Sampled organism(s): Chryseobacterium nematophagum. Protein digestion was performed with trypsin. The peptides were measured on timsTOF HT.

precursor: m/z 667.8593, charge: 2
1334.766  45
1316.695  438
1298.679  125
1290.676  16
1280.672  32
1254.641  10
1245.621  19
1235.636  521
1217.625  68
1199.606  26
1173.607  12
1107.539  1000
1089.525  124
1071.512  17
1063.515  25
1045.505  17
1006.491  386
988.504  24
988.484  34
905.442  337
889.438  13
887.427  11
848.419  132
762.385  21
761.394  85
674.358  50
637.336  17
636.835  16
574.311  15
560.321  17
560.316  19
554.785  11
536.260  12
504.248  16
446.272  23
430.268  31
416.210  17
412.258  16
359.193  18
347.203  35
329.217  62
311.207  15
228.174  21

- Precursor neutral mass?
  The expression (m/z − 1.00728) × 2 evaluates to 1333.704 Da.

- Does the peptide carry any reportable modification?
  No, none to report.

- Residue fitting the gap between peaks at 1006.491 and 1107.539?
  A gap of 101.048 fits threonine (T), residue mass 101.048.

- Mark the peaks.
  347.203 y3+ +ATR, 446.272 y4+ +V, 560.316 y5+ +N, 674.358 y6+ +N, 761.394 y7+ +S, 848.419 y8+ +S, 905.442 y9+ +G, 1006.491 y10+ +T, 1107.539 y11+ +T, 1235.636 y12+ +K, 228.174 b2+ +VK, 329.217 b3+ +T, 430.268 b4+ +T, 889.438 b9+, 988.504 b10+ +V, 887.427 y9-H2O+, 988.484 y10-H2O+, 1089.525 y11-H2O+, 1217.625 y12-H2O+, 311.207 b3-H2O+, 412.258 b4-H2O+

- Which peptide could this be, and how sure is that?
  VKTTGSSNNVATR - firm

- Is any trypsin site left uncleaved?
  1, on the C-terminal side of K2.